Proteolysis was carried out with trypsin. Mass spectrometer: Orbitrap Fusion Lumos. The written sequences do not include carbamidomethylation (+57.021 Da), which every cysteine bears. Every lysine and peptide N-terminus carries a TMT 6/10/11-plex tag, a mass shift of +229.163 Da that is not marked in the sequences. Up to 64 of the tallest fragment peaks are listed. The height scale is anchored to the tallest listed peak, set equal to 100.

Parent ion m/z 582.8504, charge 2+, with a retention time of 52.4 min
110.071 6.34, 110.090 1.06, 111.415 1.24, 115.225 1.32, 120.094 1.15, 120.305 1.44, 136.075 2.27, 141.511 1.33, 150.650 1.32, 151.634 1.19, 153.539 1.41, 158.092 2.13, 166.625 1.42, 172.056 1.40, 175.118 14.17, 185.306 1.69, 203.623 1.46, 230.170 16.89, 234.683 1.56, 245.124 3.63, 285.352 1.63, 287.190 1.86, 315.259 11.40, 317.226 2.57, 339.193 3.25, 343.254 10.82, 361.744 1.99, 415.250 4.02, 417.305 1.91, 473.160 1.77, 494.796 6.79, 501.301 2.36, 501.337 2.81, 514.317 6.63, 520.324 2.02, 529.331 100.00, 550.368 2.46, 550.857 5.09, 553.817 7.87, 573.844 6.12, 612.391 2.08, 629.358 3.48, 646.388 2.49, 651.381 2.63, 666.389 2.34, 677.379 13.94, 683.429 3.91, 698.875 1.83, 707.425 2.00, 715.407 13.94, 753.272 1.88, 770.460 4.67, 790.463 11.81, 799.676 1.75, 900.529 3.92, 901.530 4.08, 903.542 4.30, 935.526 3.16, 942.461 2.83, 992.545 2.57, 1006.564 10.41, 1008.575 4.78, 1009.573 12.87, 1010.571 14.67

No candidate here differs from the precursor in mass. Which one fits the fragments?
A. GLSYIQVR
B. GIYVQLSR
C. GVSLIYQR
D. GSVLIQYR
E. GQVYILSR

Select E (GQVYILSR). Matched b and y ion counts: 2 for A, 4 for B, 2 for C, 2 for D and 8 for E.

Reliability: confident
What each peak is: 136.075 imm Y; 158.092 y_1-17; 175.118 y_1; 230.170 intact tag; 245.124 y_2-17; 287.190 b_1; 415.250 b_2; 514.317 b_3; 573.844 parent-18^2; 651.381 y_5; 677.379 b_4; 790.463 b_5; 903.542 b_6